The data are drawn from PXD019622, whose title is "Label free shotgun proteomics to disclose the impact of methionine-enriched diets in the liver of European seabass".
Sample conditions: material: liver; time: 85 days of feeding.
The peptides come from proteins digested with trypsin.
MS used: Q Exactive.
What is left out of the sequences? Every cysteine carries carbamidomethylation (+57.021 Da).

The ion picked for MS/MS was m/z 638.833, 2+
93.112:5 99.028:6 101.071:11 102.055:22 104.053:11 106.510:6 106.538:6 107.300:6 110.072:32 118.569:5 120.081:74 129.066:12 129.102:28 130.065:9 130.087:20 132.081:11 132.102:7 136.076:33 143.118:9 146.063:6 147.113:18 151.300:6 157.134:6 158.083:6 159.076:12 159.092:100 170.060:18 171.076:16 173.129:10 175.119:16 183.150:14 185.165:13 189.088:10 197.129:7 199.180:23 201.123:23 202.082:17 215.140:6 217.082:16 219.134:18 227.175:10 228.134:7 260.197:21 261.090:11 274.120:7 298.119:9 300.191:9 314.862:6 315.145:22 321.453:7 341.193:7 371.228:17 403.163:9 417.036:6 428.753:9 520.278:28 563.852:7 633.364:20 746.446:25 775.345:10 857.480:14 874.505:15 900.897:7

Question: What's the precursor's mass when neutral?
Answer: Computed: 1275.651 Da. Method: (m/z − 1.00728) × 2.

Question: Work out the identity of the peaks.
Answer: 159.092 [W immonium], 520.278 [y4], 129.102 [y1-H2O], 746.446 [y6], 102.055 [E immonium], 260.197 [y2], 130.087 [y1-NH3], 633.364 [y5], 147.113 [y1], 371.228 [y3-H2O], 217.082 [b2], 874.505 [y7], 857.480 [y7-NH3], 101.071 [Q immonium], 104.053 [M immonium], 189.088 [a2], 403.163 [b3], 428.753 [y7-H2O++]

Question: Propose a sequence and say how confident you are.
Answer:
1. TDWQLIMELK 99%

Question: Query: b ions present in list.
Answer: b2 and b3.

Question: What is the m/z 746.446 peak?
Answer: The peak at m/z 746.446 is y6: the last 6 residues (LIMELK), charge 1+.

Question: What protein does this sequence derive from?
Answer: Eukaryotic translation initiation factor 5B (eif5b, A0A8C4DPE4), residues 1187 to 1196.